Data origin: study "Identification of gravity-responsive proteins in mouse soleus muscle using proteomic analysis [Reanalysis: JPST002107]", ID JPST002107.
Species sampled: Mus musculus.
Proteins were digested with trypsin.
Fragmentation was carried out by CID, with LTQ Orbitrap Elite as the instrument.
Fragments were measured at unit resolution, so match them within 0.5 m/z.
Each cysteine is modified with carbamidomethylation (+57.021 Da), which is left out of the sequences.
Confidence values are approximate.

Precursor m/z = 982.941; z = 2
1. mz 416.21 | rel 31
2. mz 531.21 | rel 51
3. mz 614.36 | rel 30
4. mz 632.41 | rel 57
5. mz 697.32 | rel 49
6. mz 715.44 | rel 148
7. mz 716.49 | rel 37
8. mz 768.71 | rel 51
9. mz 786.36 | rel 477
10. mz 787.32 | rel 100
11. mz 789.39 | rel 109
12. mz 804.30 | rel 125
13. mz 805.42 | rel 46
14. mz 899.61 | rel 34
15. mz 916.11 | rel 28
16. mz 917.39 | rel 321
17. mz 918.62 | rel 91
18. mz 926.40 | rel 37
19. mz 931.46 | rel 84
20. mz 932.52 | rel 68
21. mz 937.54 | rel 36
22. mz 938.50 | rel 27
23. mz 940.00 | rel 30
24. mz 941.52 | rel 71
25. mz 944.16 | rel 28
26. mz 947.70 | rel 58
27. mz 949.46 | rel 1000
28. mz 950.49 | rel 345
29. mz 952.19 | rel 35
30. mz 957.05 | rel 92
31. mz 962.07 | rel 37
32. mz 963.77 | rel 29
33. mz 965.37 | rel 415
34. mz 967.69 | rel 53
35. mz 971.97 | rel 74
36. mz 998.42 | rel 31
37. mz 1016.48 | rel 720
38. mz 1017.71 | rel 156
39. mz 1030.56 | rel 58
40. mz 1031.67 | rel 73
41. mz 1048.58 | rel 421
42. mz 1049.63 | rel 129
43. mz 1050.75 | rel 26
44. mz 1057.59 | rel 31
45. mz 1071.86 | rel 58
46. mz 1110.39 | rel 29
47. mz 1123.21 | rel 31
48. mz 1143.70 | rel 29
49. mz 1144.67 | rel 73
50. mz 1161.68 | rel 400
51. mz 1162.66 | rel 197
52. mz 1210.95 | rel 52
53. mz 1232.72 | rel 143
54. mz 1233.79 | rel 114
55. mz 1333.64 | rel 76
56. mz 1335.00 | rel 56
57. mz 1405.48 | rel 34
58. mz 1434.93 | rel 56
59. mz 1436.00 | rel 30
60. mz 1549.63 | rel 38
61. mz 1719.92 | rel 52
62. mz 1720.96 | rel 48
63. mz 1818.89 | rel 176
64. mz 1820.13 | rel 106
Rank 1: MAHAMN[Deamidated]EYPDSCAVLVR
Certainty: 0.25
Could also be: none
Peak assignments: 786.36 [b7] | 787.32 [b7 13C] | 804.30 [y7] | 805.42 [y7 13C] | 917.39 [y16++] | 931.46 [b8-H2O] | 949.46 [b8] | 950.49 [b8 13C] | 998.42 [y9-H2O] | 1016.48 [y9] | 1161.68 [b10] | 1162.66 [b10 13C]